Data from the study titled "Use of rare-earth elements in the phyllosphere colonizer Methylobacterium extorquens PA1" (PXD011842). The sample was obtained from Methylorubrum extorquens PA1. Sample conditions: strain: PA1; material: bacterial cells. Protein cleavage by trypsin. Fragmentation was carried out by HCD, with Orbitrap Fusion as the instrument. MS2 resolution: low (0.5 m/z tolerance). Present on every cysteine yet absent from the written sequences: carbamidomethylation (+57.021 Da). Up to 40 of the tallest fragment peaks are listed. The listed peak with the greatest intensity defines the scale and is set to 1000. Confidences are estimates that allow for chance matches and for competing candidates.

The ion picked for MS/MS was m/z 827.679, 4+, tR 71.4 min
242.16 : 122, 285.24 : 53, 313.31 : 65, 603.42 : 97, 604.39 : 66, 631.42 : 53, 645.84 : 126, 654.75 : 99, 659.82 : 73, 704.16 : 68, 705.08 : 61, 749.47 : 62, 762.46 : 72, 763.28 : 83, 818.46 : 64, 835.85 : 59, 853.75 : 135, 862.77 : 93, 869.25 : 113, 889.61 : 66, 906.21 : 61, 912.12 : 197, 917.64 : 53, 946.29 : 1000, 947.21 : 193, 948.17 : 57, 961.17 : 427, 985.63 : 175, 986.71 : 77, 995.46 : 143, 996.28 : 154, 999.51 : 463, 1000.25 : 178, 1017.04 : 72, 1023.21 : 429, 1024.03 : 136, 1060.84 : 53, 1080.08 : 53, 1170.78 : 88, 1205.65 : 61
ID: AGLADFETERDLVGGAAIDVHGKPLADETLAR (90%)
Modified residues: none | Molecular formula: C143H231N41O49 | Calculated monoisotopic mass: 3306.6844 Da | Intensity explained: 68% | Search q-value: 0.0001 | Species: Methylorubrum extorquens | Residues whose order the peaks leave open: A1-L3, E7-D11, G15-A16, A17-V20, G22-K23, P24-R32
Peak identities: 242.16 (b3), 285.24 (a4), 313.31 (b4), 603.42 (b11^2), 654.75 (y12^2), 659.82 (b12^2), 853.75 (y16^2), 869.25 (y25^3 or b26^3), 912.12 (y26^3), 917.64 (y18^2), 946.29 (y19^2), 961.17 (y27^3), 985.63 (y9), 986.71 (y9 M+1), 995.46 (y20^2), 999.51 (y28^3), 1023.21 (y29^3), 1170.78 (y11), 1205.65 (b11)